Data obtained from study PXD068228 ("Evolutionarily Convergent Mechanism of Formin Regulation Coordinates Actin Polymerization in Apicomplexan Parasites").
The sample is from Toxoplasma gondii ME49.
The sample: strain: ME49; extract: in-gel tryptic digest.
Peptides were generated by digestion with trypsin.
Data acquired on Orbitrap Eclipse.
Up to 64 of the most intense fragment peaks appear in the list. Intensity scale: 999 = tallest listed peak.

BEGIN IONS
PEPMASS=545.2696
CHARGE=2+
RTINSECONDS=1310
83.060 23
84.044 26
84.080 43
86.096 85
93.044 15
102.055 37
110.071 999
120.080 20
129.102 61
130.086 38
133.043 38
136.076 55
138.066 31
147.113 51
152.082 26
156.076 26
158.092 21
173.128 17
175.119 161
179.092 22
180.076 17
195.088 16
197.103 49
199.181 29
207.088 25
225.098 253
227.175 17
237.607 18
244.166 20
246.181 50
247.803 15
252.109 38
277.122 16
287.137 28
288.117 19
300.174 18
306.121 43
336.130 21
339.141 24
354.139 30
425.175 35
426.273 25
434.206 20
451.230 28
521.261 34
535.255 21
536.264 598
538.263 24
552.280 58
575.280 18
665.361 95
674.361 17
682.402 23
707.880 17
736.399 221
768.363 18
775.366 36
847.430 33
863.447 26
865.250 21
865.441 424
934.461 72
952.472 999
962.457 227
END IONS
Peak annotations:
175.119	y(1) +R
451.230	y(3) +FE
552.280	y(4) +T
665.361	y(5) +L
736.399	y(6) +A
865.441	y(7) +E
952.472	y(8) +S
225.098	b(2) +HS
354.139	b(3) +E
425.175	b(4) +A
538.263	b(5) +L
158.092	y(1)-NH3
287.137	y(2)-NH3
434.206	y(3)-NH3
535.255	y(4)-NH3
847.430	y(7)-H2O
934.461	y(8)-H2O
207.088	b(2)-H2O
336.130	b(3)-H2O
768.363	b(7)-H2O
197.103	a(2)
536.264	parent-H2O²⁺
288.117	int. SEA
84.044	imm E-H2O
86.096	imm L/I
102.055	imm E
110.071	imm H
120.080	imm F
Candidate: HSEALTFER, probability 99%
Molecular formula: C47H72N14O16
Calculated monoisotopic mass: 1088.5251 Da
Precursor error: -0.4 ppm
Matched intensity: 78%
Backbone bonds with an ion: 7 of 8
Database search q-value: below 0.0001
Source protein: Uncharacterized protein (TGME49_217680, S8EUV4)
Organism: Toxoplasma gondii
Neutral mass: 1088.525 Da